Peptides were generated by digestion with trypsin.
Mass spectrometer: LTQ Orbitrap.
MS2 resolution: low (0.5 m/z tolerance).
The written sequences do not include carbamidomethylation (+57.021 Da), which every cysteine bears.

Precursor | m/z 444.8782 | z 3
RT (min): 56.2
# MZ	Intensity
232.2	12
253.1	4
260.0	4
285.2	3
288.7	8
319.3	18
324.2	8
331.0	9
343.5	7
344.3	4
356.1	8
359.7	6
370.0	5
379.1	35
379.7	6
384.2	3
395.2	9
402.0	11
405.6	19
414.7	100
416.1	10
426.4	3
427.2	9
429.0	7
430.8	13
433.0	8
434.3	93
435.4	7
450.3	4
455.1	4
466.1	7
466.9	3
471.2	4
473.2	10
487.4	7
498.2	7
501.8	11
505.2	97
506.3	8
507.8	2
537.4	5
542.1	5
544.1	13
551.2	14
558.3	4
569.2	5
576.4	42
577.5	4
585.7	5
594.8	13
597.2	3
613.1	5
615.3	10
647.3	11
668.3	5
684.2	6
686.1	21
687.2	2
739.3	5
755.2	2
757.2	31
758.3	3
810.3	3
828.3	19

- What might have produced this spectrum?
  GSDAAAAAAAAADSGR
Estimated probability: 0.99
Other possibilities: n/a

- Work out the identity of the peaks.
  y2 = 232.2, y3 = 319.3, y4 = 434.3, y5 = 505.2, y6 = 576.4, y6++ = 288.7, y7 = 647.3, y7++ = 324.2, y8++ = 359.7, y9++ = 395.2, y10++ = 430.8, y12++ = 501.8, y13++ = 537.4, y14++ = 594.8, b3 = 260.0, b4 = 331.0, b5 = 402.0, b6 = 473.2, b7 = 544.1, b8 = 615.3, b9 = 686.1, b10 = 757.2, b10++ = 379.1, b11 = 828.3, b11++ = 414.7, b14++ = 551.2, y4-H2O = 416.1, b6-H2O = 455.1, b11-H2O++ = 405.6, y4 iso1 = 435.4, y5 iso1 = 506.3, y6 iso1 = 577.5, b9 iso1 = 687.2, b10 iso1 = 758.3

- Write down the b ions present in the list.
  b3, b4, b5, b6, b7, b8, b9, b10, b11 and b14.

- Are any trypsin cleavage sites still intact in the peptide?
  No, none.

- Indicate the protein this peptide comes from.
  Major ampullate spidroin 3B variant 1 (MaSp3B1, A0A8X6WL15), residues 252 to 267; it is shared, with other genes numbering 1.

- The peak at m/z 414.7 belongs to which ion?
  The peak at m/z 414.7 is b11++: the first 11 residues (GSDAAAAAAAA), charge 2+.